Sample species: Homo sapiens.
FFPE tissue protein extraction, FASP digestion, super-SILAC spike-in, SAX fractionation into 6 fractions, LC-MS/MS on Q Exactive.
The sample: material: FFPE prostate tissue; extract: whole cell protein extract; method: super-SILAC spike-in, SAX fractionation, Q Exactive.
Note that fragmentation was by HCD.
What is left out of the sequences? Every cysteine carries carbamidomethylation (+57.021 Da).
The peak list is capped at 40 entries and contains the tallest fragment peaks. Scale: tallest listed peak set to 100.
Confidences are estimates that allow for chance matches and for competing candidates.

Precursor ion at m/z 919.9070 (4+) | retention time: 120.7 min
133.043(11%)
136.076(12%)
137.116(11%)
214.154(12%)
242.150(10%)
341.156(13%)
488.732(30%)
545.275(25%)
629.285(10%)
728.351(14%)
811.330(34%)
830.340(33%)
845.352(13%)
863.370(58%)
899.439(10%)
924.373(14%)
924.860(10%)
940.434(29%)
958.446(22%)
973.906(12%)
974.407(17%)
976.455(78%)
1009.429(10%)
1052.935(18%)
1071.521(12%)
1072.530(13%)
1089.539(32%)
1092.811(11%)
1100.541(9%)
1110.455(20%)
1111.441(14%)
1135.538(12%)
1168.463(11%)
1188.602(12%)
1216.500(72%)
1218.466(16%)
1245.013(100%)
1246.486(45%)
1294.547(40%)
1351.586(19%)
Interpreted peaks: 341.16 -> y3 +HGQ | 629.29 -> y5 +CK | 728.35 -> y6 +V | 940.43 -> y8 +PD | 924.37 -> y15^2+ | 973.91 -> y16^2+ +V | 1009.43 -> y17^2+ +A | 1052.94 -> y18^2+ +S | 1110.46 -> y19^2+ +D | 1216.50 -> y21^2+ +PD | 811.33 -> y21^3+ | 1245.01 -> y22^2+ +G | 830.34 -> y22^3+ | 1294.55 -> y23^2+ +V | 242.15 -> b2 +QI | 863.37 -> b8 | 976.46 -> b9 +I | 1089.54 -> b10 +I | 1188.60 -> b11 +V | 845.35 -> b8-H2O | 958.45 -> b9-H2O | 1071.52 -> b10-H2O | 1072.53 -> b10-NH3 | 214.15 -> a2 | 133.04 -> immonium C(cam) | 136.08 -> immonium Y | 974.41 -> y16^2+ isotope
Proposed sequence: QICPYGSGIIVGPDDSAVDMDECKEPDVCKHGQ - 90%
Calculated monoisotopic mass: 3675.5950 Da | Precursor mass error: +1.1 ppm | Protein match: Fibrillin-1 (FBN1, P35555) | Position in protein: 2109-2141 | Organism: Homo sapiens | Observed mass: 3675.599 Da | Residues the ladder does not order: Q1-I2, C3-G8, P13-D14, D19-E25, P26-D27, C29-K30, H31-Q33